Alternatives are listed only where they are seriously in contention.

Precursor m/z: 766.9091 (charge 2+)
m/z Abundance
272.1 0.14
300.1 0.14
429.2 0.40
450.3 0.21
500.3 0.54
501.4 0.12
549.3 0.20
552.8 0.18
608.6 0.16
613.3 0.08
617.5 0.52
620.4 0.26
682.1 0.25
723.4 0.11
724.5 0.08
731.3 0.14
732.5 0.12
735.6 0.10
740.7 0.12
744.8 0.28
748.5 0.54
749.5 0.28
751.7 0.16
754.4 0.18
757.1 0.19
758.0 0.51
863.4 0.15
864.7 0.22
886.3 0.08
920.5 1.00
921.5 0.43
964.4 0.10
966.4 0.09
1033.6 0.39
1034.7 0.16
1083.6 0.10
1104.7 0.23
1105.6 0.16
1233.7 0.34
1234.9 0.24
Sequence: [Carbamidomethyl]-IEEALGDKAVFAGR, probability 0.85
PTMs: carbamidomethylation on the N-terminus
Formula: C67H109N19O22
Theoretical neutral mass: 1531.7995 Da
Matched intensity: 78%
Cleavages seen: 10 of 13
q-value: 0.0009
Source protein: Beta-enolase (Eno3, P21550)
Position in protein: 413-426
Taxon: Mus musculus
Observed mass: 1531.804 Da
Order taken from the database: F11-R14
Annotated peaks: 272.1 = a2; 300.1 = b2; 429.2 = b3; 450.3 = y4; 500.3 = b4; 501.4 = b4 isotope; 549.3 = y5; 552.8 = y11 2+; 608.6 = y12-H2O 2+; 613.3 = b5; 617.5 = y12 2+; 620.4 = y6; 682.1 = y13 2+; 748.5 = y7; 749.5 = y7 isotope; 758.0 = parent-H2O 2+; 863.4 = y8; 920.5 = y9; 921.5 = y9 isotope; 966.4 = b9-H2O; 1033.6 = y10; 1034.7 = y10 isotope; 1083.6 = b10; 1104.7 = y11; 1105.6 = y11 isotope; 1233.7 = y12

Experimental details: The sample analysed here came from Mus musculus. Protein cleavage by trypsin. MS instrument: LTQ Orbitrap Elite | fragmentation: CID. Expect fragment mass errors of up to 0.5 m/z.